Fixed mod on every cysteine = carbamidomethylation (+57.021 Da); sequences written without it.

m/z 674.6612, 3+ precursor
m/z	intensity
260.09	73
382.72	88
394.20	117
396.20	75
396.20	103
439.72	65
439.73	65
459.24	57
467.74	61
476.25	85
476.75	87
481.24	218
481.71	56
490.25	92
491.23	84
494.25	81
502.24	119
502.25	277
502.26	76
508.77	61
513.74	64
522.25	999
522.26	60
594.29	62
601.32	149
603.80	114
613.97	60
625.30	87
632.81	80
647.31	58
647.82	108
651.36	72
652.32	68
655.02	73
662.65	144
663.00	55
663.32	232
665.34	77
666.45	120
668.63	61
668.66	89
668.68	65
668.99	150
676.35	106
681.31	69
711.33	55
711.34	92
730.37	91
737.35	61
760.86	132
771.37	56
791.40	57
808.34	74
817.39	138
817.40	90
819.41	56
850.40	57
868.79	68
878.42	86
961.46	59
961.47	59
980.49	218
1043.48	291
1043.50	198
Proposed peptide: HKPEGLESTPESEVPKEE
Reliability: probable, 90%
Close rivals: none
Molecular formula: C86H136N22O34; Calculated mass: 2020.9589 Da; Error: +1.4 ppm; Explained intensity: 42%; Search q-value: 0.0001; Neutral mass: 2020.962 Da
Fragment matches:
y9^2 522.25
y4 502.25
b9-H2O^2 481.24
y9 1043.50
parent-NH3^3 668.99
y5 601.32
b14^2 760.86
b7^2 396.20
b9^2 490.25
y6 730.37
y7 817.40
parent-H2O^3 668.66
b8^2 439.72
y9-NH3^2 513.74
b11-H2O^2 594.29
y13^2 737.35
b9-H2O 961.47
b7 791.40
b13^2 711.33

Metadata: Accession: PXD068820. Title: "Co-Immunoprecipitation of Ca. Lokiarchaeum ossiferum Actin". The analysed material came from Candidatus Lokiarchaeum ossiferum. The sample: material: formaldehyde-crosslinked cell lysate; treatment: anti-Lokiactin antibody pull-down; extract: immunoprecipitation, on-bead digest. enzyme=trypsin. Measured on timsTOF HT.